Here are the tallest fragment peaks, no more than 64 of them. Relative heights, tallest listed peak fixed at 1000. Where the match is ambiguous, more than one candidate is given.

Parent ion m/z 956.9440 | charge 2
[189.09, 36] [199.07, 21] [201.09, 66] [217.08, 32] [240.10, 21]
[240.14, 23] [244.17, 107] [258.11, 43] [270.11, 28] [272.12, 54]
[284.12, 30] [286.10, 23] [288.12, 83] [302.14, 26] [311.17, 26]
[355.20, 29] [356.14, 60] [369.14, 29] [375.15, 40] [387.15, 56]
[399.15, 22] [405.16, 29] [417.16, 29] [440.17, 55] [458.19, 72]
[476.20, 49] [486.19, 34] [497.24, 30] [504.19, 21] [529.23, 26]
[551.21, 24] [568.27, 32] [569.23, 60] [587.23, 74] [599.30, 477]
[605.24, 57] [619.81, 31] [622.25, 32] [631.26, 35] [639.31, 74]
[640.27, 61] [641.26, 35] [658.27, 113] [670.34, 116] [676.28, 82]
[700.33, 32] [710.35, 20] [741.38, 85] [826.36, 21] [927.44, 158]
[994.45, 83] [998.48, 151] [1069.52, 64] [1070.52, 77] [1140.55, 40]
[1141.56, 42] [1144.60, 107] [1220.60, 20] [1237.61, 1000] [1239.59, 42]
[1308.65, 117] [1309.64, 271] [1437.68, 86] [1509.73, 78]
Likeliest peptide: TSSEAEAPAAAGEAAPEEPK
Assignment confidence: 99%
Mods: none | Elemental formula: C79H125N21O34 | Share of listed intensity explained: 72% | Cleavages seen: 13 of 19 | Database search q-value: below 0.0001 | Source protein: 14-3-3 domain-containing protein (SMACR_00625, A0A8S8ZRF9) | Position in protein: 231-250 | Organism: Sordaria macrospora
Explained peaks:
- 189.09: b2
- 199.07: int SE-H2O
- 201.09: int EA
- 217.08: int SE
- 240.14: int APA
- 244.17: y2
- 258.11: b3-H2O
- 270.11: int SEA-H2O
- 272.12: int AEA
- 288.12: int SEA
- 311.17: int APAA
- 355.20: y3-H2O
- 356.14: int PEE
- 375.15: int SSEA
- 387.15: b4-H2O
- 405.16: b4
- 417.16: int SEAE
- 458.19: b5-H2O
- 476.20: b5
- 497.24: int PAAAGE
- 587.23: b6-H2O
- 599.30: y5
- 605.24: b6
- 658.27: b7-H2O
- 670.34: y6
- 676.28: b7
- 710.35: y15-H2O(2+)
- 741.38: y7
- 826.36: b9-H2O
- 927.44: y9
- 998.48: y10
- 1069.52: y11
- 1140.55: y12
- 1141.56: y12 13C
- 1237.61: y13
- 1308.65: y14
- 1437.68: y15

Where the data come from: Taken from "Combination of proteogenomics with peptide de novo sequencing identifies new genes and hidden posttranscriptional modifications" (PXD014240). Organism(s): Sordaria macrospora. Recorded for this sample: strain: R19027 (wild type); genotype: wild type; genome: PRJNA391581; material: mycelium; time: 7 days; medium: BMM liquid medium; method: trypsin digestion, pH 8. Peptides were generated by digestion with trypsin.